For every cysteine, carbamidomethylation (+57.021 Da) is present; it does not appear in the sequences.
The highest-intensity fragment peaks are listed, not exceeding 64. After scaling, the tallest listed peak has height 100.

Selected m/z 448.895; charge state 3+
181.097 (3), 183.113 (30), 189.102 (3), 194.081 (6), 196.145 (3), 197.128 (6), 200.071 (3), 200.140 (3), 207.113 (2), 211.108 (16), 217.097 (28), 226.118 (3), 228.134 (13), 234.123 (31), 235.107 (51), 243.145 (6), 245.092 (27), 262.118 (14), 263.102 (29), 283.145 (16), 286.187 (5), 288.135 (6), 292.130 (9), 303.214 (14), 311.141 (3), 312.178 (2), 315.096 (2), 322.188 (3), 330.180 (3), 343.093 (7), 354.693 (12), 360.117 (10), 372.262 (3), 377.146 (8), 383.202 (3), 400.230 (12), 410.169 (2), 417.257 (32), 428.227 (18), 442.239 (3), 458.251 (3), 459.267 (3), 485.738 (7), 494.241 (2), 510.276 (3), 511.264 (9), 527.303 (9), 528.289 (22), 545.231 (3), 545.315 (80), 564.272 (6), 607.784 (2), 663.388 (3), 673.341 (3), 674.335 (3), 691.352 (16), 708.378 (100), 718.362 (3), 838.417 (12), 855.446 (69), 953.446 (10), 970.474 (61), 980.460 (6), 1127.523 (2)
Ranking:
1) LNFDFYQNKR (99%)
Formula: C62H89N17O17; Calculated monoisotopic mass: 1343.6622 Da; Cleavages seen: 7 of 9; From protein: Putative 40S ribosomal protein S17 (LMXM_28_2555, E9B078); Residues: 24-33; Species: Leishmania mexicana; Neutral mass: 1343.663 Da
Peak labels: 303.21 y2+ +KR; 417.26 y3+ +N; 545.32 y4+ +Q; 708.38 y5+ +Y; 354.69 y5++; 855.45 y6+ +F; 428.23 y6++; 970.47 y7+ +D; 485.74 y7++; 228.13 b2+ +LN; 286.19 y2-NH3+; 400.23 y3-NH3+; 527.30 y4-H2O+; 528.29 y4-NH3+; 691.35 y5-NH3+; 838.42 y6-NH3+; 953.45 y7-NH3+; 607.78 y9-NH3++; 211.11 b2-NH3+; 200.14 a2+; 234.12 NF-CO internal; 235.11 FD-CO internal; 243.15 NK internal; 262.12 NF internal; 263.10 FD internal; 283.15 FY-CO internal; 292.13 YQ internal; 311.14 FY internal; 377.15 NFD internal; 410.17 FDF internal

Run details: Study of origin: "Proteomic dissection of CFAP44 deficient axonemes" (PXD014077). Sample source (organism): Leishmania mexicana MHOM/GT/2001/U1103. Experimental condition: strain: MHOM/GT/2001/U1103 Cas9 T7; material: flagellar skeletons (axonemes) of promastigotes; genotype: parental (Cas9 T7); extract: detergent- and salt-insoluble flagellar skeleton fraction. The enzyme used for digestion was trypsin. MS2 spectra: HCD, acquired on Q Exactive.